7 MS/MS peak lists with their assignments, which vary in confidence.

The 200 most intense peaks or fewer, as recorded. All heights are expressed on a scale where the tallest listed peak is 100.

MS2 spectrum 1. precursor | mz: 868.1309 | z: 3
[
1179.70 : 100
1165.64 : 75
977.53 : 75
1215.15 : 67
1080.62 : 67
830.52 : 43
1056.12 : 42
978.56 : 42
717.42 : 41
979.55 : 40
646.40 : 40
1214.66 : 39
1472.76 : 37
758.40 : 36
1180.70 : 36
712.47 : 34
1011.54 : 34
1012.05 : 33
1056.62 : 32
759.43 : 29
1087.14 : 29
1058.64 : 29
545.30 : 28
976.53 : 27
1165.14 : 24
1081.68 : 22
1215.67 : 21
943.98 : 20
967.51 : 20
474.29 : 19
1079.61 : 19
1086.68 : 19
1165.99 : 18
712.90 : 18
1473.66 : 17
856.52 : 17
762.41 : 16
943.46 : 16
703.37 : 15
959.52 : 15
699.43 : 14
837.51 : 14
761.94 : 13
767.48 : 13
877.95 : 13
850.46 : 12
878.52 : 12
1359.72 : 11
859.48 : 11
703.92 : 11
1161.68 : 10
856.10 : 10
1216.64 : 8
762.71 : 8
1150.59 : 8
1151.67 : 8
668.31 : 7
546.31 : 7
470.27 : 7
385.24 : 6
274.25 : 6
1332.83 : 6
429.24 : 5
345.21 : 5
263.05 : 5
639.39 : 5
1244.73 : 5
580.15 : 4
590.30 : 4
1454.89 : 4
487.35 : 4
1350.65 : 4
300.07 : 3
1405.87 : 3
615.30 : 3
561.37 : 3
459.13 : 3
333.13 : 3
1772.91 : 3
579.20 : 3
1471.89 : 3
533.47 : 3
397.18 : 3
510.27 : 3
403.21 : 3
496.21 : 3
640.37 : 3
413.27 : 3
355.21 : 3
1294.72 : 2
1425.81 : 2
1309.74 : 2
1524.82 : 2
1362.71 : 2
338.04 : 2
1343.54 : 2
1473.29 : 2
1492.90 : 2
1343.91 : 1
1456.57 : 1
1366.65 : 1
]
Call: ALDIGPGDEVIVPTFTFIATAEAVR
Reliability: almost certain, 99%
Explained intensity: 52% | Backbone bonds with an ion: 16 of 24 | Neutral mass: 2601.371 Da
Peak assignments: [(1179.70, "b12"), (977.53, "y9"), (1080.62, "b11"), (830.52, "y8"), (1056.12, "b21-H2O++"), (978.56, "y9 isotope"), (717.42, "y7"), (646.40, "y6"), (1214.66, "b24++"), (1180.70, "b12 isotope"), (712.47, "y13++"), (545.30, "y5"), (1165.14, "b23++"), (1081.68, "b11 isotope"), (943.98, "b18++"), (967.51, "b10"), (474.29, "y4"), (1086.68, "y21-H2O++"), (762.41, "y14++"), (703.37, "y13-H2O++"), (959.52, "y9-H2O"), (699.43, "y7-H2O"), (877.95, "b17-H2O++"), (850.46, "b9-H2O"), (1359.72, "b14-H2O"), (859.48, "y16-NH3++ or y16-H2O++"), (1161.68, "b12-H2O"), (546.31, "y5 isotope"), (470.27, "b5"), (385.24, "a4"), (274.25, "y2"), (345.21, "y3"), (590.30, "b12++"), (300.07, "b3"), (1405.87, "y13-H2O"), (1772.91, "b17"), (413.27, "b4"), (1309.74, "y12-NH3"), (1524.82, "b15")]

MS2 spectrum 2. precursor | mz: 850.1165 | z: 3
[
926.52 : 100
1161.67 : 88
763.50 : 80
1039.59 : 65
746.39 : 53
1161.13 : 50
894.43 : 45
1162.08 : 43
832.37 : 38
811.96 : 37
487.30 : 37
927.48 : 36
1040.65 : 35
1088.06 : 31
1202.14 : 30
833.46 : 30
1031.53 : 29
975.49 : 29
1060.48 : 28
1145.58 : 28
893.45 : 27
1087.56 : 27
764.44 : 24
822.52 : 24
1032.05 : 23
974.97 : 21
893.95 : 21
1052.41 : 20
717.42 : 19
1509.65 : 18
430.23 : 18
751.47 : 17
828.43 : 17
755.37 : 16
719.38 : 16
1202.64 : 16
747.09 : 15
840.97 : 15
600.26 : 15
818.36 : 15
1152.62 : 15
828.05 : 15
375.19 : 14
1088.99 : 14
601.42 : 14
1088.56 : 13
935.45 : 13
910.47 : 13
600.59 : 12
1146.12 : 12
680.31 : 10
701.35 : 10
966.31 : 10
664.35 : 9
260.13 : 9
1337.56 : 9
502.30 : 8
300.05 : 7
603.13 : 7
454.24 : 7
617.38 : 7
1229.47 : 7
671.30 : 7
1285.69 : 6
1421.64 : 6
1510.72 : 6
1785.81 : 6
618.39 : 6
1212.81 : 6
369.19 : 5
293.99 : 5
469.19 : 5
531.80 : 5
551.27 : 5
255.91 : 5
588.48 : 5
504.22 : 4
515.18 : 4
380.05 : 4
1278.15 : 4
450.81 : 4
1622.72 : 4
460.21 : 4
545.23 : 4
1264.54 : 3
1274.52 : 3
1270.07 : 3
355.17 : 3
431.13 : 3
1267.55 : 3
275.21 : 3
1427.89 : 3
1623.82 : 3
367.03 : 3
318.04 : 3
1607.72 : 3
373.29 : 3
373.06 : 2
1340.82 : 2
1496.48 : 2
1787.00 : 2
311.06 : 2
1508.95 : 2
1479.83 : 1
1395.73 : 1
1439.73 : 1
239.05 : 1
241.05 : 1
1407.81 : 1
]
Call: NLFAGDLYGGLSETALYYIGGIIK
Reliability: almost certain, 99%
Explained intensity: 52% | Backbone bonds with an ion: 16 of 23 | Neutral mass: 2547.328 Da
Peak assignments: [(926.52, "y8"), (763.50, "y7"), (1039.59, "y9"), (746.39, "b15-H2O++ or y7-NH3"), (1161.13, "y22++"), (894.43, "b8"), (811.96, "b16++"), (487.30, "y5"), (927.48, "y8 isotope"), (1040.65, "y9 isotope"), (1088.06, "y21++"), (1031.53, "b19++"), (1060.48, "b20++"), (893.45, "b17++"), (764.44, "y7 isotope"), (974.97, "b18++"), (1052.41, "y20++"), (1509.65, "b15"), (430.23, "y4"), (828.43, "y16++"), (755.37, "b15++"), (375.19, "b3"), (600.59, "y6"), (966.31, "y18++"), (260.13, "y2"), (1337.56, "b13"), (1421.64, "b14-NH3"), (1510.72, "b15 isotope"), (1785.81, "b17"), (1622.72, "b16"), (355.17, "y3-H2O"), (431.13, "y4 isotope"), (1427.89, "y13"), (1623.82, "b16 isotope"), (373.29, "y3"), (1340.82, "y12"), (1787.00, "b17 isotope")]

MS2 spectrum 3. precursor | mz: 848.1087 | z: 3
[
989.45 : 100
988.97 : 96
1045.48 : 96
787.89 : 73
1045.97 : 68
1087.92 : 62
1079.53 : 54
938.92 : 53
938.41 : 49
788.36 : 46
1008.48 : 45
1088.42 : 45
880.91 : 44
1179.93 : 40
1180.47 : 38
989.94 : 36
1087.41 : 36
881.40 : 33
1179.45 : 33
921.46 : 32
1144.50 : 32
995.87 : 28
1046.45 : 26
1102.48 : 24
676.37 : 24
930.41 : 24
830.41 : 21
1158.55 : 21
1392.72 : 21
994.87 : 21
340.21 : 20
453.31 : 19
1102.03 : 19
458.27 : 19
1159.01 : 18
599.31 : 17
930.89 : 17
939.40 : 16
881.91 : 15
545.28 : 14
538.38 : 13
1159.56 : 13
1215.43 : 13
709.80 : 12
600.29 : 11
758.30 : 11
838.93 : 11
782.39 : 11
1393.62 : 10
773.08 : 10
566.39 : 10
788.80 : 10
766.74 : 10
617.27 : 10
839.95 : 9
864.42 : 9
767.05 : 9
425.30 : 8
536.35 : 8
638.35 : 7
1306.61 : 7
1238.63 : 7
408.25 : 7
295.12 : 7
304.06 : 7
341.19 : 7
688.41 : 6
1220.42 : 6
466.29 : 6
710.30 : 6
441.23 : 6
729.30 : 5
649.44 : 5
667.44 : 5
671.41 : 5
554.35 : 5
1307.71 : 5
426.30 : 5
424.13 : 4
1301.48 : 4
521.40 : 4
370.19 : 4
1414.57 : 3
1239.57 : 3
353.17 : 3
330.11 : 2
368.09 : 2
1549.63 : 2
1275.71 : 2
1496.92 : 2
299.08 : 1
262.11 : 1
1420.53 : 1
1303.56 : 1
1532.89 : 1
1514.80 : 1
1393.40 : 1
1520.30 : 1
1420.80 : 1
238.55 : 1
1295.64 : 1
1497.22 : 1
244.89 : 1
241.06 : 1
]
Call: LLLLLTDGEPSDNDVRDPQYLR
Reliability: almost certain, 99%
Explained intensity: 30% | Backbone bonds with an ion: 10 of 21 | Neutral mass: 2541.304 Da
Peak assignments: [(988.97, "y17++"), (1045.48, "y18++"), (787.89, "y13++"), (938.92, "y16++"), (880.91, "y15++"), (1102.48, "y19++"), (676.37, "y5"), (1158.55, "y20++"), (340.21, "b3"), (453.31, "b4"), (538.38, "a5"), (1215.43, "y21++"), (782.39, "b7"), (773.08, "y20+++"), (566.39, "b5"), (425.30, "a4"), (638.35, "y10++"), (649.44, "b6-H2O"), (667.44, "b6")]

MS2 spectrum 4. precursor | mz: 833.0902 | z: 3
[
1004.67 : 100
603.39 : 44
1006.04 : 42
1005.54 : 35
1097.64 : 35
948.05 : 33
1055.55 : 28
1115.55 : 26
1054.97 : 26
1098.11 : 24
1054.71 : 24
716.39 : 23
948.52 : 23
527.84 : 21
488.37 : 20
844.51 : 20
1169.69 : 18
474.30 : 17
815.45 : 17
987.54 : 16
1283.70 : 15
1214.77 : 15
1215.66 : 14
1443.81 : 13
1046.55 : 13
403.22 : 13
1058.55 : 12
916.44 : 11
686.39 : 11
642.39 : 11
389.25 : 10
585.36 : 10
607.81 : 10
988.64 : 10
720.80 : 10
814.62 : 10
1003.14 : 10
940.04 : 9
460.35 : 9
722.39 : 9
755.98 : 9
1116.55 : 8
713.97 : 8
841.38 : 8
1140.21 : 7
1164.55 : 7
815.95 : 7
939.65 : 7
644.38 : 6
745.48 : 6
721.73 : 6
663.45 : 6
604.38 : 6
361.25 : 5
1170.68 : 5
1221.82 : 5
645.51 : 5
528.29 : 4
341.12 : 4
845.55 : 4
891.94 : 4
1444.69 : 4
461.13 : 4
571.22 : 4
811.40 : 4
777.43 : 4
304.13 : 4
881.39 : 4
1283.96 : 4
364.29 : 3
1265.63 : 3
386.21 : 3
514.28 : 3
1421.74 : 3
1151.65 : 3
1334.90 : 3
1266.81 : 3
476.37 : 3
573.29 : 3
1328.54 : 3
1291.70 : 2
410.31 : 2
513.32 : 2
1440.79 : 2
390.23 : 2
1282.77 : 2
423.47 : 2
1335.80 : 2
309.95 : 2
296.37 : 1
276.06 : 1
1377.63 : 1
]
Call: AFGLVDPSEAAGVNDPIQLEAVER
Reliability: almost certain, 99%
Explained intensity: 53% | Backbone bonds with an ion: 15 of 23 | Neutral mass: 2496.249 Da
Peak assignments: [(603.39, "y5 or b6"), (1097.64, "b22++"), (948.05, "y18++ or b19++"), (1115.55, "b12"), (1054.97, "y20++"), (1054.71, "y9"), (716.39, "y6"), (527.84, "y9++"), (488.37, "b5"), (844.51, "y7"), (1169.69, "y10"), (474.30, "y4"), (987.54, "b10"), (1283.70, "y11"), (1214.77, "b13"), (1215.66, "b13 isotope"), (1443.81, "b15"), (403.22, "y3"), (1058.55, "b11"), (916.44, "b9"), (642.39, "y11++"), (389.25, "b4"), (607.81, "b13++"), (988.64, "b10 isotope"), (720.80, "y13++"), (460.35, "a5"), (722.39, "b15++"), (755.98, "y14++"), (1116.55, "b12 isotope"), (1140.21, "y22++"), (361.25, "a4"), (1170.68, "y10 isotope"), (845.55, "y7 isotope"), (1444.69, "b15 isotope"), (304.13, "y2"), (1265.63, "y11-H2O"), (1151.65, "y10-H2O"), (1266.81, "y11-H2O isotope"), (390.23, "b4 isotope")]

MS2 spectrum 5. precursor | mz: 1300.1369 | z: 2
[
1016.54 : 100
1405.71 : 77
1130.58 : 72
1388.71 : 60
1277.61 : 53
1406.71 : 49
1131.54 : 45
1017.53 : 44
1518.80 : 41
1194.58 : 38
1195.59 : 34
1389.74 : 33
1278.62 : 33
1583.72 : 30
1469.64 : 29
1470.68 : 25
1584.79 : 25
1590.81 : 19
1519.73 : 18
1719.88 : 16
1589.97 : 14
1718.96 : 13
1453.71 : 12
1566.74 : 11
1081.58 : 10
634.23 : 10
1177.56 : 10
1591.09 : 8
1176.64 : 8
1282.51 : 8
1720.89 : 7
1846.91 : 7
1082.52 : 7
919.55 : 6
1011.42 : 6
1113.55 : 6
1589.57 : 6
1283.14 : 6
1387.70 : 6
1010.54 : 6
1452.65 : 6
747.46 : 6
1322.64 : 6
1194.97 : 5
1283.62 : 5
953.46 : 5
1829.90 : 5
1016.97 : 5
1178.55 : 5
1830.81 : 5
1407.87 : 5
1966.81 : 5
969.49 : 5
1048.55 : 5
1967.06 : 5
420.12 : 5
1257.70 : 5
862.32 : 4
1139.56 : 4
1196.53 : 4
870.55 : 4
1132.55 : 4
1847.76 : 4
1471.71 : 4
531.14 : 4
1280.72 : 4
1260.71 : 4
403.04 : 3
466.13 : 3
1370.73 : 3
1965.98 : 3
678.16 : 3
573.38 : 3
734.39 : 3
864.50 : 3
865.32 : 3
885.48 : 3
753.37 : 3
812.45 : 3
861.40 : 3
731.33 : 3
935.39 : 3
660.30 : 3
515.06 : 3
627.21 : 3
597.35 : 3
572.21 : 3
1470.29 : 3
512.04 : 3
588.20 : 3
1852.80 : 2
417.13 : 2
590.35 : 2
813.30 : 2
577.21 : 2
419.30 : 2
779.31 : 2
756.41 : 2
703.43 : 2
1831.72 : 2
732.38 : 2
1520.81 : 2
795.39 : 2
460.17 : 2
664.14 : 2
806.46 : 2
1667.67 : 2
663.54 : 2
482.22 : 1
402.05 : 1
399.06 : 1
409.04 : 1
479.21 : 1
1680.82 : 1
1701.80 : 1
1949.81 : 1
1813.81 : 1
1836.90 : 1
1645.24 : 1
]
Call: GLYQQYQEAIQFNPGDLTLSEGK
Reliability: almost certain, 99%
Explained intensity: 73% | Backbone bonds with an ion: 14 of 22 | Neutral mass: 2598.259 Da
Peak assignments: [(1016.54, "y10"), (1405.71, "y13"), (1130.58, "y11"), (1388.71, "y13-NH3"), (1277.61, "y12"), (1406.71, "y13 isotope"), (1131.54, "y11 isotope"), (1518.80, "y14"), (1194.58, "b10"), (1389.74, "y13-NH3 isotope"), (1278.62, "y12 isotope"), (1583.72, "b13"), (1469.64, "b12"), (1584.79, "b13 isotope"), (1519.73, "y14 isotope"), (1719.88, "b15-H2O"), (1589.97, "y15"), (1718.96, "y16"), (1566.74, "b13-NH3"), (1081.58, "b9"), (634.23, "y6"), (1177.56, "b10-NH3"), (1176.64, "b10-H2O"), (1846.91, "y17"), (1082.52, "b9 isotope"), (919.55, "y9"), (1113.55, "y11-NH3"), (1387.70, "y13-H2O"), (1010.54, "b8"), (1452.65, "b12-NH3"), (747.46, "y7"), (1322.64, "b11"), (1829.90, "y17-NH3"), (1178.55, "b10-NH3 isotope"), (1830.81, "y17-NH3 isotope"), (1966.81, "b17 isotope"), (420.12, "y4"), (862.32, "y8"), (1847.76, "y17 isotope"), (1260.71, "y12-NH3"), (1965.98, "b17"), (573.38, "b5-NH3"), (864.50, "b7-NH3"), (753.37, "b6"), (572.21, "b5-H2O"), (1852.80, "b16"), (590.35, "b5"), (1680.82, "b14")]

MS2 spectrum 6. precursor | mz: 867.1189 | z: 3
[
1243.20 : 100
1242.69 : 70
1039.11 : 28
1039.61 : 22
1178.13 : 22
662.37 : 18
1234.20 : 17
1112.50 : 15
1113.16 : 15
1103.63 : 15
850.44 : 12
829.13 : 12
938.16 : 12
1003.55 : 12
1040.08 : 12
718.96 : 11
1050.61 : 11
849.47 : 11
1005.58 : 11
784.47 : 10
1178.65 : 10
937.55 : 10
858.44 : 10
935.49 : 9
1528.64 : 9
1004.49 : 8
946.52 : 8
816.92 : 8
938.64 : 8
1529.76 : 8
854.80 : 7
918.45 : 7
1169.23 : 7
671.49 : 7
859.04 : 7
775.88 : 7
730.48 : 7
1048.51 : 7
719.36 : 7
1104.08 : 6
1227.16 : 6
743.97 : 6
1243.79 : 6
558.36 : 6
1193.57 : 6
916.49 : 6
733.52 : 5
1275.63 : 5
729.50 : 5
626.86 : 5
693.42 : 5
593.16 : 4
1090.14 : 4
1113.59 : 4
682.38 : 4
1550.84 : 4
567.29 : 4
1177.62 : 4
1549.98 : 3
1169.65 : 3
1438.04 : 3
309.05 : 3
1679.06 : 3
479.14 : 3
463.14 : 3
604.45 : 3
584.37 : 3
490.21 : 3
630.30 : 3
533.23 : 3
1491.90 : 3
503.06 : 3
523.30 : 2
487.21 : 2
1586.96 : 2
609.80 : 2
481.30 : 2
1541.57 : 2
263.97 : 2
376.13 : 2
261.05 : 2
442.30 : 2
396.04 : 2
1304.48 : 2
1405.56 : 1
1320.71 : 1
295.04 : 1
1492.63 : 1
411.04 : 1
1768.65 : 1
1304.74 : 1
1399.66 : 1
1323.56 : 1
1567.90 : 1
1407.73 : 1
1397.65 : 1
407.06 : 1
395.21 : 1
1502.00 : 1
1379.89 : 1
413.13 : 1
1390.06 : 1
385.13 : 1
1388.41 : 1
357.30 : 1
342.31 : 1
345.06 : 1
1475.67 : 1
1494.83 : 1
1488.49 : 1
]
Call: GIGAATITGDVPQAALIQTLNAFMEP
Reliability: about even, 60%
Other contenders: none of these - about even, 40%
Neutral mass: 2598.335 Da
Peak assignments: [(1242.69, "b25++"), (1039.11, "b22++"), (1178.13, "b24++"), (662.37, "b15++"), (1112.50, "b23++"), (1103.63, "b23-H2O++"), (1003.55, "b21++"), (718.96, "b16++"), (1050.61, "y9"), (937.55, "b20-H2O++"), (946.52, "b20++"), (1169.23, "b24-H2O++"), (626.86, "b14++"), (1550.84, "b17 isotope"), (1549.98, "b17"), (584.37, "b7"), (523.30, "y4")]

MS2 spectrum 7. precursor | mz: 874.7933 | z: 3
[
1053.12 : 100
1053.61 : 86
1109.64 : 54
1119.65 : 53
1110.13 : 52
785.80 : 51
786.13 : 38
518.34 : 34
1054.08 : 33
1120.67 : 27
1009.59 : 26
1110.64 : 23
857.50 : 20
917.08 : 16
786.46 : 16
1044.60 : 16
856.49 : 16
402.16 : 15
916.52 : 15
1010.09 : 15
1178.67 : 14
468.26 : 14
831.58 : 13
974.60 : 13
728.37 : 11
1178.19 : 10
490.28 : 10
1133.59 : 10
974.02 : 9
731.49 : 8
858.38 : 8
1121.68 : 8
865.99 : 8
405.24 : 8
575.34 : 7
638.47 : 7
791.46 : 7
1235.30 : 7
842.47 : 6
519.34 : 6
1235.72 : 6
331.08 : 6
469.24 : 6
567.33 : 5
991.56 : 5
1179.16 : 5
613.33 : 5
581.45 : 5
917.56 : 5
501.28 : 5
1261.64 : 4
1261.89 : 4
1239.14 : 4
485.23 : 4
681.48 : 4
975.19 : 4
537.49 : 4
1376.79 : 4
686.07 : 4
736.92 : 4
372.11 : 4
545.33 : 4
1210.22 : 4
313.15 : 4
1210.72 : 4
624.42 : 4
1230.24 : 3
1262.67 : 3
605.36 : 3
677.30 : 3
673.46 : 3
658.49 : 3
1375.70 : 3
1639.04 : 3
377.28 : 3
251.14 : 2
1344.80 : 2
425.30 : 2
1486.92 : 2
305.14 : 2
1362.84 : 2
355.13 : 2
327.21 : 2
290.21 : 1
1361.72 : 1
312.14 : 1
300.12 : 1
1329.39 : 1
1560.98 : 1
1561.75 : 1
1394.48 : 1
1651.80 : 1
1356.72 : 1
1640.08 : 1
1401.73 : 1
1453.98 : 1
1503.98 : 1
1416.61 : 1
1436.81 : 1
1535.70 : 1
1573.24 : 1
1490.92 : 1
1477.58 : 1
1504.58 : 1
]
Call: GPIHISADSLAAQNKPQQQAVYTGK
Reliability: almost certain, 99%
Explained intensity: 47% | Backbone bonds with an ion: 14 of 24 | Neutral mass: 2621.358 Da
Peak assignments: [(1053.12, "y20++"), (1109.64, "y21++"), (1119.65, "y10"), (785.80, "y22+++"), (518.34, "b5"), (1120.67, "y10 isotope"), (1009.59, "y19++"), (1044.60, "b11-H2O or y20-NH3++"), (916.52, "y17++"), (468.26, "y4"), (1178.19, "y22++"), (490.28, "a5"), (1133.59, "b12"), (974.02, "y18++"), (405.24, "b4"), (638.47, "y6"), (791.46, "b8"), (519.34, "b5 isotope"), (469.24, "y4 isotope"), (991.56, "b10"), (1261.64, "b13"), (681.48, "y12++"), (1210.22, "b23++"), (624.42, "y11++"), (605.36, "b6"), (658.49, "b7-H2O"), (1375.70, "b14"), (377.28, "a4"), (1361.72, "y12")]

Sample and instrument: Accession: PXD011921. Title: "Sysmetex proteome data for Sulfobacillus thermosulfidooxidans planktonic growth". Acetone-precipitated cell pellets dissolved in urea/thiourea, reduced (DTT), alkylated (iodoacetamide), digested with Lys-C then trypsin, STAGE tips; nanoACQUITY UPLC HSS T3 column, 180 min gradient, LTQ Orbitrap Elite positive mode, CID ion trap MS/MS. Experimental condition: organism: Sulfobacillus thermosulfidooxidans; strain: DSM 9293; genome: GCF_900176145.1; material: planktonic cells. Proteins were digested with trypsin. Instrument: LTQ Orbitrap Elite. Fragment masses are of low resolution, good to about 0.5 m/z.